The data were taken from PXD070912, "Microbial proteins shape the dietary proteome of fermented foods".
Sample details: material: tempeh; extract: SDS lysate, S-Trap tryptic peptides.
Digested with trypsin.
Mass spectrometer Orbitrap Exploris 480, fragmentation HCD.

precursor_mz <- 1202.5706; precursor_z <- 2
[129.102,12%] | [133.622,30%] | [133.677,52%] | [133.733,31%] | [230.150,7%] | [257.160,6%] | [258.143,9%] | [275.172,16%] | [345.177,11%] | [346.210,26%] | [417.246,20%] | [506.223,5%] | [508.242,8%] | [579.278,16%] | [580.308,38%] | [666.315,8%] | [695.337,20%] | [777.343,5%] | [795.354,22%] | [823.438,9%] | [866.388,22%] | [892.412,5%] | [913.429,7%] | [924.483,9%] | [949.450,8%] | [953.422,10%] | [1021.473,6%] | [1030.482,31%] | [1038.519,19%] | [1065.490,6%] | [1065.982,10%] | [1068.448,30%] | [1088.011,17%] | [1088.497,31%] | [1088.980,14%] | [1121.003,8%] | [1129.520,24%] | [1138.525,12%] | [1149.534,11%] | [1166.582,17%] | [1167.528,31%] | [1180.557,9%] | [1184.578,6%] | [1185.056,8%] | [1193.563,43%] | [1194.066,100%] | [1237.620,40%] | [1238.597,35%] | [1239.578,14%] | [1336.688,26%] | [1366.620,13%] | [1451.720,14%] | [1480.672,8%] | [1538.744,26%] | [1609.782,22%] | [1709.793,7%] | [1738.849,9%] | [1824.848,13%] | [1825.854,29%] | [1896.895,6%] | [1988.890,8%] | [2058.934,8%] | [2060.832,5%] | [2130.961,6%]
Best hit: TKDYASEASDVAQNTKDYAAQK - very high
Modifications: none
Chemical formula: C101H158N28O40
Precursor error: +3.2 ppm
Explained intensity: 73%
Backbone bonds with an ion: 20 of 21
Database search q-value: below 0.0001
Matched peaks:
[129.102,12%] y1-H2O | [133.622,30%] ? | [133.677,52%] ? | [133.733,31%] ? | [230.150,7%] b2 | [257.160,6%] y2-H2O | [258.143,9%] y2-NH3 | [275.172,16%] y2 | [345.177,11%] b3 | [346.210,26%] y3 | [417.246,20%] y4 | [506.223,5%] ? | [508.242,8%] b4 | [579.278,16%] b5 | [580.308,38%] y5 | [666.315,8%] b6 | [695.337,20%] y6 | [777.343,5%] b7-H2O | [795.354,22%] b7 | [823.438,9%] y7 | [866.388,22%] b8 | [892.412,5%] ? | [913.429,7%] y17^2+ | [924.483,9%] y8 | [949.450,8%] ? | [953.422,10%] b9 | [1021.473,6%] ? | [1030.482,31%] y19^2+ | [1038.519,19%] y9 | [1065.490,6%] b20^2+ | [1065.982,10%] ? | [1068.448,30%] b10 | [1088.011,17%] y20^2+ | [1088.497,31%] ? | [1088.980,14%] ? | [1121.003,8%] b21-NH3^2+ | [1129.520,24%] b21^2+ | [1138.525,12%] ? | [1149.534,11%] ? | [1166.582,17%] y10 | [1167.528,31%] b11 | [1180.557,9%] ? | [1184.578,6%] ? | [1185.056,8%] ? | [1193.563,43%] precursor-H2O^2+ | [1194.066,100%] precursor-NH3^2+ | [1237.620,40%] y11 | [1238.597,35%] ? | [1239.578,14%] ? | [1336.688,26%] y12 | [1366.620,13%] b13 | [1451.720,14%] y13 | [1480.672,8%] b14 | [1538.744,26%] y14 | [1609.782,22%] y15 | [1709.793,7%] b16 | [1738.849,9%] y16 | [1824.848,13%] b17 | [1825.854,29%] y17 | [1896.895,6%] y18 | [1988.890,8%] ? | [2058.934,8%] b19 | [2060.832,5%] ? | [2130.961,6%] ?